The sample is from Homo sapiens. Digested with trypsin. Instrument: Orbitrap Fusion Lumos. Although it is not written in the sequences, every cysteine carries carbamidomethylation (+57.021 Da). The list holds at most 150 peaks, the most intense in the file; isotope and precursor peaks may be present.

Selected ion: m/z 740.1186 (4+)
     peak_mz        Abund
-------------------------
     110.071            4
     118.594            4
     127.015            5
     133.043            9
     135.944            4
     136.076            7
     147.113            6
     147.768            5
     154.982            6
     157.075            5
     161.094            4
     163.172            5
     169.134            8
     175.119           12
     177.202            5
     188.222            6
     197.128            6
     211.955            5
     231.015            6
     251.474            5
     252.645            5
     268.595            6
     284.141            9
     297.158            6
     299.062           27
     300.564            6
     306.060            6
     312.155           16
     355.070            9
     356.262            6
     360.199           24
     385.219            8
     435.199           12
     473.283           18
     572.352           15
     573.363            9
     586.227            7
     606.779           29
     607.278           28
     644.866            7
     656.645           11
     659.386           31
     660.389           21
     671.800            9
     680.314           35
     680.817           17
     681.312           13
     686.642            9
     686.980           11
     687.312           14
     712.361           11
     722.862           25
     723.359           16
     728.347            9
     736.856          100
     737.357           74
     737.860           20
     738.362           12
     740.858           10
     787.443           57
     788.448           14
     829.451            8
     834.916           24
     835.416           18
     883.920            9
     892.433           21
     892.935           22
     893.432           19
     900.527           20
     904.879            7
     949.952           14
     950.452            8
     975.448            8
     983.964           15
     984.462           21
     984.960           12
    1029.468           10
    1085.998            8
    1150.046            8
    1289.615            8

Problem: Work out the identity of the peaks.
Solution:
110.071  Imm-H
133.043  Imm-C(cam)
136.076  Imm-Y
169.134  PV-CO internal
175.119  y1
197.128  PV internal
312.155  PVD internal
360.199  y3
385.219  y7-H2O(2+)
435.199  b3
473.283  y4
572.352  y5
586.227  PVDNC internal
606.779  b10(2+)
607.278  b10(2+) 13C
659.386  y6
660.389  y6 13C
671.800  b11-NH3(2+)
680.314  b11(2+)
680.817  b11(2+) 13C
681.312  b11(2+) 13C2
686.642  b17(3+)
686.980  b17(3+) 13C
687.312  b17(3+) 13C2
728.347  b12-NH3(2+)
736.856  b12(2+)
737.357  b12(2+) 13C
737.860  b12(2+) 13C2
738.362  b12(2+) 13C3
787.443  y7
788.448  y7 13C
834.916  b14(2+)
835.416  b14(2+) 13C
883.920  b15-NH3(2+)
892.433  b15(2+)
892.935  b15(2+) 13C
893.432  b15(2+) 13C2
900.527  y8
1029.468  b17(2+)
1150.046  b19(2+)

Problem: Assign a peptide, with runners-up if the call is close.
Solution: RYDRAHSNPDFLPVDNCLQSVLGQR
Assignment confidence: secure, 99%
Alternatives: none

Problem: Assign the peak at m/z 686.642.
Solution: The peak at m/z 686.642 comes from b17(3+), that is, the first 17 residues (RYDRAHSNPDFLPVDNC), charge 3+.